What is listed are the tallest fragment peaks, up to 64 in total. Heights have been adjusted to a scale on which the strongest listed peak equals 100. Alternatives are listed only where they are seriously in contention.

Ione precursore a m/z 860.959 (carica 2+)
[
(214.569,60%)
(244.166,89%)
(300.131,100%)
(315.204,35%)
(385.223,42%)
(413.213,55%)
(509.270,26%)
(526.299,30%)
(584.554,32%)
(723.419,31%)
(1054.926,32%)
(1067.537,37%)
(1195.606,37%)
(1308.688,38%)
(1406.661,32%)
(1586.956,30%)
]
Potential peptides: {"GQNLLQTQDHAK(+72.02)APK": "fair"}
Assignments: 244.166 (y2), 300.131 (b3), 315.204 (y3), 385.223 (a4), 413.213 (b4), 509.270 (b5-17), 526.299 (b5), 723.419 (y6), 1067.537 (y9), 1195.606 (y10), 1308.688 (y11)

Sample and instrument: Sample from Homo sapiens. The sample: strain: HepG2; material: cells; health: hepatoblastoma; genotype: SIRT1 knockout; extract: lysine lactylation peptide enrichment (pan anti-Kla). Enzyme used for proteolysis: trypsin. Instrument used: Q Exactive HF. Fragmentation used: HCD.